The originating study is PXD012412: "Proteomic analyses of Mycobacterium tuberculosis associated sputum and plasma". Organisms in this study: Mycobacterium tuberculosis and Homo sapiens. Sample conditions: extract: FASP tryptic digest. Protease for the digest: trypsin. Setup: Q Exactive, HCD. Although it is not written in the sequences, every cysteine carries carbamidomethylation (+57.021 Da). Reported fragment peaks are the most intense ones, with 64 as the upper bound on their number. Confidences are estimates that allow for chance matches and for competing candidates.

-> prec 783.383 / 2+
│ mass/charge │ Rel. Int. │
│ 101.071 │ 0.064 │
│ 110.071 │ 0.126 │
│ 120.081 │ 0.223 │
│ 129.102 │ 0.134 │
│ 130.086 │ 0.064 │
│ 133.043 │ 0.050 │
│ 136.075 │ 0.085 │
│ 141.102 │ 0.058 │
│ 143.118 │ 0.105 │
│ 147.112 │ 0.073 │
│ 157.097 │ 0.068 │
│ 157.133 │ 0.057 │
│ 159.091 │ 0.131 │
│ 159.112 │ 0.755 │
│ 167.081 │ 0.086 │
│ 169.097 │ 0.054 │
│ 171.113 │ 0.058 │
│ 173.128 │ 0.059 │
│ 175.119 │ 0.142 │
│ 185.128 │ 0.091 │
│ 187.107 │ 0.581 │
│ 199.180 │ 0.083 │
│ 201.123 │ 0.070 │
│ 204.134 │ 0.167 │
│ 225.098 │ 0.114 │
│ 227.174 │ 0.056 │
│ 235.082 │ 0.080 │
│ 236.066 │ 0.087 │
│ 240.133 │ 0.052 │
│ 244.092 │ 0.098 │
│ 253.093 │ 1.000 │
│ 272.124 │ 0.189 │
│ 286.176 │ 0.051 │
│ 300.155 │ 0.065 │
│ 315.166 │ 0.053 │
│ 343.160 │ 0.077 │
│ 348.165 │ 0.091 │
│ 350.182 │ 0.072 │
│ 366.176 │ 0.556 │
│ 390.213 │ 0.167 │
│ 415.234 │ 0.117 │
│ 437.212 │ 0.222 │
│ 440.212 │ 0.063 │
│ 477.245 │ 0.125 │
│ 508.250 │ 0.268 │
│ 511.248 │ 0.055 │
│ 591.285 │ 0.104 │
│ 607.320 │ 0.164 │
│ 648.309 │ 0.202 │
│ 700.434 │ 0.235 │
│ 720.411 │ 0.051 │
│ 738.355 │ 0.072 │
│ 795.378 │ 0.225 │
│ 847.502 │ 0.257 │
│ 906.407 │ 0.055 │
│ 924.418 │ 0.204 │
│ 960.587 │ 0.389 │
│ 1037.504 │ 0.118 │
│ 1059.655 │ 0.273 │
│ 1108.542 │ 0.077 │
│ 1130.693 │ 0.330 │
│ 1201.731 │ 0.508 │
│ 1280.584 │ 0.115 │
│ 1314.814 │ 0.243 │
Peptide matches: unknown